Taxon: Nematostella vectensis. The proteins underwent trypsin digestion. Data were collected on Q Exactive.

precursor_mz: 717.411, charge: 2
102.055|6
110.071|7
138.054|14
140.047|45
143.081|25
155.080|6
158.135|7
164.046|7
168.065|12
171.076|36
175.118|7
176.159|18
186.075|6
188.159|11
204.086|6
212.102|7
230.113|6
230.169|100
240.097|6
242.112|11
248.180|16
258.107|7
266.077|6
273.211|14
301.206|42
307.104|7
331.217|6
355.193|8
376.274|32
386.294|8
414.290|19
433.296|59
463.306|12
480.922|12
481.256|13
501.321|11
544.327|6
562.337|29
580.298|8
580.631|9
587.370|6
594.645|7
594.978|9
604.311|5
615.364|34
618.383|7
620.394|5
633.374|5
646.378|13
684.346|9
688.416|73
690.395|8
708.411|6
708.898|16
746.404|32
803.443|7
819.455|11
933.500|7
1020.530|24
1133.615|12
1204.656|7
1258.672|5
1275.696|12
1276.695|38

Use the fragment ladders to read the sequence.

The 2+ precursor ion, m/z 717.411, has neutral mass 1432.807 Da.

y-ion series, C-terminus onward, starting at 19.018 (water plus a proton):
y1 376.274: +357.256 = K(+229.16)
y2 463.306: +87.032 = S
y4 688.416: +225.110 = maybe P + Q; order not shown
y5 819.455: +131.039 = M
y6 933.500: +114.045 = N
y7 1020.530: +87.030 = S
y8 1133.615: +113.085 = L/I
Last y ion to whole peptide (MH+): 300.20 = A with the terminal +229.16

The b ladder begins at 1.007 (a proton) and is read from the N-terminus:
b1 301.206: +300.199 = A with the terminal +229.16
b2 414.290: +113.084 = L/I
b3 501.321: +87.031 = S
b4 615.364: +114.043 = N
b5 746.404: +131.040 = M

Sequence with mass gaps: [+229.1629]-ALSNM[gap 225.110]SK[+229.1629]. Leu and Ile weigh the same, so both are written L.

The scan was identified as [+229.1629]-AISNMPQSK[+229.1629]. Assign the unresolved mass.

PQ weighs 225.111, for the gap of 225.110.
Calculated mass 1432.811 Da; observed 1432.807 Da.

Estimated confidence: confident
Identified fragments:
- y1, 376.274
- y2, 463.306
- y4, 688.416
- y5, 819.455
- y6, 933.500
- y7, 1020.530
- y8, 1133.615
- b1, 301.206
- b2, 414.290
- b3, 501.321
- b4, 615.364
- b5, 746.404
- a1, 273.211
- a2, 386.294
- a4, 587.370
- p-H2O++, 708.411
- p-NH3++, 708.898
- tag ion, 230.169